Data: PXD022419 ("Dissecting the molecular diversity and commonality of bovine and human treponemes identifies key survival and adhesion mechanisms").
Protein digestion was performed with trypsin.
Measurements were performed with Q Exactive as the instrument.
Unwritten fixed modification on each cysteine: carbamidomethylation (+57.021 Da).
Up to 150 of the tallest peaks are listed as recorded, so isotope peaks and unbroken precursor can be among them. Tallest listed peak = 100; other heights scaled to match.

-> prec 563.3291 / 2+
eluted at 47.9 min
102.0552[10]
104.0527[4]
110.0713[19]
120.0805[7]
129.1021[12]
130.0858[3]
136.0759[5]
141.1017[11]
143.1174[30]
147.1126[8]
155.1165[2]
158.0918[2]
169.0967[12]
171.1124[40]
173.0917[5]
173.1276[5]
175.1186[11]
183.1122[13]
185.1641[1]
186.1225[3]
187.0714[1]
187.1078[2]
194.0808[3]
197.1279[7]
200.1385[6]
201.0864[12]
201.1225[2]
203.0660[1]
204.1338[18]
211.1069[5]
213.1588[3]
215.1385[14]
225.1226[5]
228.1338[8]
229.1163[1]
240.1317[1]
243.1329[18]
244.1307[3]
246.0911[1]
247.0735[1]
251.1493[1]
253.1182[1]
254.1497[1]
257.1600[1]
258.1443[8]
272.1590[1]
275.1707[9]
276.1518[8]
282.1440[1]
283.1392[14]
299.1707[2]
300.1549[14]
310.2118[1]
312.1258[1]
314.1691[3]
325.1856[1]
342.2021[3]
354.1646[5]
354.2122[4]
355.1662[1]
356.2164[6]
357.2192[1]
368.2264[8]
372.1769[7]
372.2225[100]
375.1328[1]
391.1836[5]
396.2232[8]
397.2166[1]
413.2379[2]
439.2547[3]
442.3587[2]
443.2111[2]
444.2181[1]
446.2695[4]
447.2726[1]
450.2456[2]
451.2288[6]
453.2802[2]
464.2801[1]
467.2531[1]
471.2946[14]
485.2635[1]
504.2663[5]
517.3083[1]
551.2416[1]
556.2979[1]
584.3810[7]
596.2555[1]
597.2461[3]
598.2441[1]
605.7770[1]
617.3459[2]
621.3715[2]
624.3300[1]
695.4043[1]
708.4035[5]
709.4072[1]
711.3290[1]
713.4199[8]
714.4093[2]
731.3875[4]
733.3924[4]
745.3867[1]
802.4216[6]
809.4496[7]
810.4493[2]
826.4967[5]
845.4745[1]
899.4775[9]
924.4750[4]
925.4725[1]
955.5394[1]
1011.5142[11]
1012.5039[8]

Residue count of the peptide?
Its length is 11 residues.

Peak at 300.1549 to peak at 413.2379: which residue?
The gap amounts to 113.0830; the matching residue is leucine or isoleucine (L/I) at residue mass 113.0841.

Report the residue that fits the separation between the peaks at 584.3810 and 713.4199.
The spacing comes out at 129.0389. That corresponds to glutamate (E), residue mass 129.0426.

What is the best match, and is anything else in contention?
  VAELEIVPAGK	99%

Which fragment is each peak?
102.0552 is imm E, 129.1021 is y(1)-18, 130.0858 is y(1)-17, 141.1017 is int(PA-28), 143.1174 is a(2), 147.1126 is y(1), 169.0967 is int(PA), 171.1124 is b(2), 173.0917 is int(AE-28), 185.1641 is int(IV-28), 186.1225 is y(2)-18, 187.1078 is y(2)-17, 197.1279 is int(VP), 201.0864 is int(AE), 204.1338 is y(2), 213.1588 is int(IV), 215.1385 is int(EL-28), 225.1226 is int(EL-18), 243.1329 is int(EL), 257.1600 is y(3)-18, 258.1443 is y(3)-17, 272.1590 is a(3), 275.1707 is y(3), 282.1440 is b(3)-18, 300.1549 is b(3), 310.2118 is int(IVP), 314.1691 is int(AEL), 342.2021 is int(EIV), 354.1646 is int(ELE-18), 354.2122 is y(4)-18, 355.1662 is int(ELE-18) iso1, 356.2164 is int(LEI), 357.2192 is int(LEI) iso1, 372.1769 is int(ELE), 372.2225 is y(4), 413.2379 is b(4), 439.2547 is int(EIVP), 443.2111 is int(AELE), 444.2181 is int(AELE) iso1, 471.2946 is y(5), 584.3810 is y(6), 695.4043 is y(7)-18, 713.4199 is y(7), 826.4967 is y(8), 955.5394 is y(9)
Likely co-fragmented peptide: LNPANIIDEK (2+, m/z 563.81): 228.1338 is b(2), 325.1856 is b(3), 391.1836 is y(3), 396.2232 is b(4), 504.2663 is y(4), 617.3459 is y(5), 731.3875 is y(6), 899.4775 is y(8)